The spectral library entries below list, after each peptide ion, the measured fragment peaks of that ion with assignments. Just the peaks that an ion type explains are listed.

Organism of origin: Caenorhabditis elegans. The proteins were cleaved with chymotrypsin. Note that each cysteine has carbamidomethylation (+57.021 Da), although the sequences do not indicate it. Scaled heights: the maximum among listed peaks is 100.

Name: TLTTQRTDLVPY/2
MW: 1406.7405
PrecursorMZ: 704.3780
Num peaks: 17
182.081 3 y1
185.165 1 int(LV-CO)
187.144 13 a2
213.160 2 int(LV)
215.140 4 b2
230.114 1 int(TQ)
279.135 100 y2
378.204 1 y3
701.395 2 b6
899.460 4 b8-H2O
917.471 54 b8
1002.560 3 a9
1030.555 41 b9
1092.570 1 y9
1101.627 45 a10
1129.623 31 b10
1193.617 4 y10
Confidence: very strong

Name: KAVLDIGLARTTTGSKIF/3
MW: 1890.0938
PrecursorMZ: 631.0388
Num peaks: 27
166.086 28 y1
182.129 18 b2-H2O
200.140 26 b2
271.213 12 a3
279.171 43 y2
281.198 32 b3-H2O
299.208 46 b3
328.187 31 int(VLD)
384.298 15 a4
399.225 32 int(AVLD)
412.293 38 b4
527.320 46 b5
640.404 21 b6
697.426 13 b7
1081.602 12 y10
1251.710 41 y12
1364.794 18 y13
1397.815 27 b14
1456.852 22 a15
1466.837 32 b15-H2O
1479.821 18 y14
1484.848 100 b15
1592.905 13 y15
1612.942 73 b16
1698.032 13 a17
1708.017 14 b17-H2O
1726.025 21 b17
Confidence: very strong

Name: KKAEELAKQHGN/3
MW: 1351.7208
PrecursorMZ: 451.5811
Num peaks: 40
129.102 100 b2++
133.061 16 y1
173.055 34 y2-NH3
173.092 15 int(AE-CO)
190.082 18 y2
195.088 11 int(HG)
200.140 13 int(KA)
201.087 28 int(AE)
240.171 6 b2-NH3
259.093 7 int(EE)
266.126 7 int(QH)
285.151 6 b5-NH3++
311.209 5 b3-NH3
323.147 6 int(QHG)
327.142 53 y3
327.671 9 y6++
330.130 19 int(AEE)
384.213 6 y7++
394.220 8 int(KQH)
437.190 15 y4-H2O
443.215 6 int(AEEL)
455.201 9 y4
457.278 5 b4
458.227 7 int(KAEE)
465.258 14 int(AKQH)
566.269 9 y5-NH3
569.296 9 b5-NH3
583.296 29 y5
586.320 17 b5
637.307 15 y6-NH3
654.334 47 y6
750.391 5 y7-NH3
767.417 14 y7
878.454 6 y8-H2O
896.462 17 y8
1025.503 7 y9
1079.513 7 y10-NH3
1096.542 18 y10
1207.611 19 y11-NH3
1224.636 18 y11
Confidence: very strong

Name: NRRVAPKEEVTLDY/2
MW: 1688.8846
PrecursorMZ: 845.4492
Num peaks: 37
187.144 5 int(TL-CO)
201.124 3 int(VT)
215.139 3 int(TL)
226.155 4 int(PK)
254.125 3 b2-NH3
259.093 3 int(EE)
271.152 4 b2
297.109 4 y2
312.156 2 int(EVT-H2O)
330.167 4 int(EVT)
411.757 7 b7++
427.253 3 b3
509.294 5 b4-NH3
580.333 28 b5-NH3
597.359 5 b5
684.358 3 int(PKEEVT)
694.413 6 b6
745.910 5 b13-H2O++
805.482 6 b7-NH3
836.447 8 p-H2O++
933.539 5 b8-H2O
934.522 6 b8-NH3
951.551 13 b8
1052.600 13 a9
1063.566 16 b9-NH3
1080.594 28 b9
1151.667 19 a10
1162.634 3 b10-NH3
1179.663 13 b10
1252.714 11 a11
1262.699 17 b11-H2O
1280.711 16 b11
1365.799 16 a12
1375.783 4 b12-H2O
1393.794 17 b12
1491.797 20 b13-NH3
1508.822 100 b13
Confidence: very strong

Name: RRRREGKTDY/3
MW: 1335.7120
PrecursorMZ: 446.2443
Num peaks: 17
136.076 54 immonium Y
182.081 26 y1
297.108 6 y2
397.729 6 b6-NH3++
440.242 9 p-H2O+++
520.814 7 b8++
578.328 5 b9++
608.386 11 b4-NH3
625.412 23 b4
811.476 7 b6
922.544 21 b7-NH3
939.571 8 b7
1022.609 9 b8-H2O
1023.597 7 b8-NH3
1040.623 9 b8
1138.621 82 b9-NH3
1155.647 100 b9
Confidence: very strong